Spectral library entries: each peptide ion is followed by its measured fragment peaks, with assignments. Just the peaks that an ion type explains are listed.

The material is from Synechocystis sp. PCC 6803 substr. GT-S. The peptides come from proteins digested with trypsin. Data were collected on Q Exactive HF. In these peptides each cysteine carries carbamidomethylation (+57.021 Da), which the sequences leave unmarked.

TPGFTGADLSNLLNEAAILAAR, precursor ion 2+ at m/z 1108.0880
171.1120 = 0.16 (a_2)
175.1188 = 0.17 (y_1)
246.1552 = 0.16 (y_2)
249.1233 = 0.16 (internal FT)
317.1934 = 0.59 (y_3)
375.2016 = 0.33 (a_4)
385.1880 = 0.15 (b_4-18)
403.1983 = 0.24 (b_4)
430.2779 = 0.73 (y_4)
504.2480 = 0.22 (b_5)
685.4369 = 0.23 (y_7)
860.4191 = 0.29 (b_9)
928.5284 = 0.61 (y_9)
1041.6100 = 0.75 (y_10)
1057.5740 = 0.29 (y_21^2)
1061.4990 = 0.17 (b_11)
1099.0850 = 0.25 (precursor-18^2)
1268.7300 = 0.29 (y_12)
1355.7610 = 1.00 (y_13)
1468.8400 = 0.28 (y_14)
1583.8459 = 0.32 (y_15)
1654.9240 = 0.28 (y_16)
1711.9320 = 0.93 (y_17)
1812.9670 = 0.62 (y_18)
Assignment confidence: 0.99